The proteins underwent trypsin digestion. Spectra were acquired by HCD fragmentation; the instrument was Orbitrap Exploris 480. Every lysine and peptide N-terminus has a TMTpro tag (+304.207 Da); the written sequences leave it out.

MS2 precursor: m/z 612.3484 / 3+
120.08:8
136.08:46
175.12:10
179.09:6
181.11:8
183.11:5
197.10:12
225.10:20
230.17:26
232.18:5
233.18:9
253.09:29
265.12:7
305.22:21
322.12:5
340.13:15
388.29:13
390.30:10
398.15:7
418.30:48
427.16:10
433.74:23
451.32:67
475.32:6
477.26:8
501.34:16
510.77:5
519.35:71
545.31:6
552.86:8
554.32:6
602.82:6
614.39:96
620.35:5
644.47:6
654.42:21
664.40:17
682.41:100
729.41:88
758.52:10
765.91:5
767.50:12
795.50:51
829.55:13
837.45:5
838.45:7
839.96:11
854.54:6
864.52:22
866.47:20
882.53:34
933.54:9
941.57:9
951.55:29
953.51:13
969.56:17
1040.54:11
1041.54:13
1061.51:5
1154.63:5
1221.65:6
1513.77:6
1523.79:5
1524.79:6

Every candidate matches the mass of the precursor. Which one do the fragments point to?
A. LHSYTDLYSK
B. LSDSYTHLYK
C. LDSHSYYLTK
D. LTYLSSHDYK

D: LTYLSSHDYK.

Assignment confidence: 99%
Peak labels: 136.08 (Y immonium), 197.10 (internal SH-28), 225.10 (internal SH), 253.09 (internal HD), 265.12 (internal TY), 305.22 (intact tag), 322.12 (internal SHD-18), 340.13 (internal SHD), 390.30 (a1), 418.30 (b1), 427.16 (internal SSHD), 433.74 (y4(2+)), 451.32 (y1), 477.26 (y5(2+)), 501.34 (b2-18), 519.35 (b2), 614.39 (y2), 654.42 (a3), 664.40 (b3-18), 682.41 (b3), 729.41 (y3), 767.50 (a4), 795.50 (b4), 854.54 (a5), 864.52 (b5-18), 866.47 (y4), 882.53 (b5), 941.57 (a6), 951.55 (b6-18), 953.51 (y5), 969.56 (b6), 1040.54 (y6), 1041.54 (y6 M+1), 1221.65 (b8)